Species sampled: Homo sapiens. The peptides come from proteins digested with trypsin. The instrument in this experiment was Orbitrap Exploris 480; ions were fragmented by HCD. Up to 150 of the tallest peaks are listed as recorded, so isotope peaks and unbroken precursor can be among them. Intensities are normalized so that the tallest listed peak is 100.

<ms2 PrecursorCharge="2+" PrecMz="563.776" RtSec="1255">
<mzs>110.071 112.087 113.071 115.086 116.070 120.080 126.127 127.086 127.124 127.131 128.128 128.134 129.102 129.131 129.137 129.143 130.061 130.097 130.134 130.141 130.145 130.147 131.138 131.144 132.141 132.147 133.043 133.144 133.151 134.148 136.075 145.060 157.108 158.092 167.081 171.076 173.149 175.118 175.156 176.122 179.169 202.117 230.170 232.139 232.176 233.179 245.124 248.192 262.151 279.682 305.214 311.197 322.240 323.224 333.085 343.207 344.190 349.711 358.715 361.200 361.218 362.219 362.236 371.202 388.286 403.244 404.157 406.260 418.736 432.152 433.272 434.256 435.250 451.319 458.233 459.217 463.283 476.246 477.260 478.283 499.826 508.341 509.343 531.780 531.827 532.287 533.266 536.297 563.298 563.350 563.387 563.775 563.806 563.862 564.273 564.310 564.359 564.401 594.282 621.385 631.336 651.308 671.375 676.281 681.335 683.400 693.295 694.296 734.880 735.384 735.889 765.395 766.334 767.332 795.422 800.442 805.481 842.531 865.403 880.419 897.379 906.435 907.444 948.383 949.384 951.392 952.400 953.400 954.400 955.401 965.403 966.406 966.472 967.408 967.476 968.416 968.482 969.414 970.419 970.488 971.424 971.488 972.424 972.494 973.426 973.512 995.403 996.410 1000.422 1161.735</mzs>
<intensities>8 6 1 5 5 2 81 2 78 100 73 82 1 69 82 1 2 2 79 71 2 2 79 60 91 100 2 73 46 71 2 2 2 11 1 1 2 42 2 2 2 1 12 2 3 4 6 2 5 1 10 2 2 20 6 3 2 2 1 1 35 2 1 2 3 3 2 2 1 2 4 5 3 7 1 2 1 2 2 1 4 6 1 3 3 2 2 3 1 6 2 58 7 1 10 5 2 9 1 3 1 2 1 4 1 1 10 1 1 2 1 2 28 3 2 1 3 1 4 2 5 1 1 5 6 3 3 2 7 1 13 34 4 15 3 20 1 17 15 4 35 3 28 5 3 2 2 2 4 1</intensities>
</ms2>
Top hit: (+304.21)-EC(+57.02)GDVSR, 99%
Mods: a TMTpro tag on the N-terminus and carbamidomethylation on C2
Formula: C38[13C]7H76N12[15N]2O17S
Share of listed intensity explained: 77%
Bond coverage: 6 of 6
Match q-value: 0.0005
Neutral mass: 1125.537 Da
Fragment ions: y1+ +R = 175.118 | y2+ +S = 262.151 | y3+ +V = 361.218 | y4+ +D = 476.246 | y5+ +G = 533.266 | y6+ +C(+57.02) = 693.295 | b1+ +(+304.21)-E = 434.256 | b2+ +C(+57.02) = 594.282 | b3+ +G = 651.308 | b4+ +D = 766.334 | b5+ +V = 865.403 | y1-H2O+ = 157.108 | y1-NH3+ = 158.092 | y2-NH3+ = 245.124 | y3-H2O+ = 343.207 | y3-NH3+ = 344.190 | y4-H2O+ = 458.233 | y4-NH3+ = 459.217 | a1+ = 406.260 | parent++ = 563.775 | C(+57.02)GD internal = 333.085 | C(+57.02)GDV internal = 432.152 | imm R-NH3 = 112.087 | imm C(cam) = 133.043 | intact tag = 305.214 | tag reporter = 126.127 | tag reporter = 127.124 | tag reporter = 127.131 | tag reporter = 128.128 | tag reporter = 128.134 | tag reporter = 129.131 | tag reporter = 129.137 | tag reporter = 129.143 | tag reporter = 130.134 | tag reporter = 130.141 | tag reporter = 130.145 | tag reporter = 130.147 | tag reporter = 131.138 | tag reporter = 131.144 | tag reporter = 132.141 | tag reporter = 132.147 | tag reporter = 133.144 | tag reporter = 133.151 | tag reporter = 134.148 | y1+ 13C = 176.122 | y3+ 13C = 362.219 | parent++ 13C = 564.273 | y6+ 13C = 694.296 | b4+ 13C = 767.332